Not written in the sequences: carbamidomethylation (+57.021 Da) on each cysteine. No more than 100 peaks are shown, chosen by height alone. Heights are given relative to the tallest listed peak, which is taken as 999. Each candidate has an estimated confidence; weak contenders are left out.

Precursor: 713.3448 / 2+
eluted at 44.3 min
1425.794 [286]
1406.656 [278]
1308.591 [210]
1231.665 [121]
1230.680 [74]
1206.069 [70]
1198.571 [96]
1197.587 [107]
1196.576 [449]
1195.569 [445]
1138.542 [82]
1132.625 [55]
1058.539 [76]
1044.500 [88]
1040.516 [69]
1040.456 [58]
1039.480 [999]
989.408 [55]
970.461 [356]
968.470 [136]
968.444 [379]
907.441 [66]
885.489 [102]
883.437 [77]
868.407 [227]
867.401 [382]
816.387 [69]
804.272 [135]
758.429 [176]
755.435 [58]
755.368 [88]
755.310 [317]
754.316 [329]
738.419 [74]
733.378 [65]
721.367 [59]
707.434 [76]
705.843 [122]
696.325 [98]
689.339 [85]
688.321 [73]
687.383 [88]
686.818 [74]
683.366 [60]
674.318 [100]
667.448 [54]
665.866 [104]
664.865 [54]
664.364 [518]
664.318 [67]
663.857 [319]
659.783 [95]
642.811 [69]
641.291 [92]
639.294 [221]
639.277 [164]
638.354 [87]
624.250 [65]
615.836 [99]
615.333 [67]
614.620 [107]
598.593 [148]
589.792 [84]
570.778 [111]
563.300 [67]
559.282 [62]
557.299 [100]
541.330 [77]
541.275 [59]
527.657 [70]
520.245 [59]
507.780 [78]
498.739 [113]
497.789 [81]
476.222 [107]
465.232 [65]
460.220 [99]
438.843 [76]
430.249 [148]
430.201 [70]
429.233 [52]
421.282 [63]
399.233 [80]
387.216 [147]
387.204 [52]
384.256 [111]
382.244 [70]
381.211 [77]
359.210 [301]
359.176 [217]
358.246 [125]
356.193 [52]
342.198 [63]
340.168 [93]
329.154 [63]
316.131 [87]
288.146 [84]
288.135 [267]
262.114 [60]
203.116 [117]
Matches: {"VMGVATLDYWDR": 0.99}
PTMs: none
Chemical formula: C64H96N16O19S
Calculated monoisotopic mass: 1424.6758 Da
Precursor mass error: -0.6 ppm
Share of listed intensity explained: 37%
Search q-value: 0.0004
Protein: Oligoendopeptidase F (CCNA_03422, A0A0H3CEW3)
Protein positions: 293-304
Order taken from the database: V1-M2, W10-R12
Peaks accounted for:
288.135 b3
359.176 int MGVA
359.210 a4
387.204 b4
476.222 y3
520.245 y8++
541.275 b6-H2O
559.282 b6
639.294 y4
754.316 y5
867.401 y6
868.407 y6 M+1
968.444 y7
1039.480 y8
1138.542 y9
1195.569 y10
1196.576 y10 M+1
1197.587 y10 M+2
1308.591 y11-H2O

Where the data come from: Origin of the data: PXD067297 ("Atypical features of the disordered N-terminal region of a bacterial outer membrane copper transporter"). The analysed material came from Caulobacter vibrioides NA1000. Sample details: strain: NA1000; medium: PYE. Peptides were produced with trypsin as the protease. Spectra were acquired on timsTOF Pro.